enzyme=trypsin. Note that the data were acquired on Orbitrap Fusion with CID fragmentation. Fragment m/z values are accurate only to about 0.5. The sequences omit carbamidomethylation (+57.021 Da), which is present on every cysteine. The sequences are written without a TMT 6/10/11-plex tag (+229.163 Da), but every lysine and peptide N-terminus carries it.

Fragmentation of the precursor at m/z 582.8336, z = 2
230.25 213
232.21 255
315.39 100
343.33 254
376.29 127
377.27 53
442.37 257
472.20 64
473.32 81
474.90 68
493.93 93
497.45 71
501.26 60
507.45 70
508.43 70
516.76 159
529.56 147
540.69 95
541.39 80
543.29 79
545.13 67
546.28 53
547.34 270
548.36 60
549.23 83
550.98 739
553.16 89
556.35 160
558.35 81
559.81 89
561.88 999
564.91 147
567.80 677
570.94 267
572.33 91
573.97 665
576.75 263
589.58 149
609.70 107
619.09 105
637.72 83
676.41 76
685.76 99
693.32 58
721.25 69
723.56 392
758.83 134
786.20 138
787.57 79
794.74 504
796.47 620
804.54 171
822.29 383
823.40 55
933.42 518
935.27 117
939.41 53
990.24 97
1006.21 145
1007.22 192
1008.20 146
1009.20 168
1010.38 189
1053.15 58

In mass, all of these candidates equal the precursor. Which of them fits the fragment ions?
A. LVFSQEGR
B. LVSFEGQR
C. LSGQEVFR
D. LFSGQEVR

Pick A, LVFSQEGR.

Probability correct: 99%
Annotation: 232.21 y2; 315.39 a1; 343.33 b1; 442.37 b2; 472.20 y4-NH3; 558.35 y5-H2O; 573.97 prec-H2O^2; 589.58 b3; 676.41 b4; 723.56 y6; 787.57 b5-NH3; 804.54 b5; 822.29 y7; 823.40 y7 M+1; 933.42 b6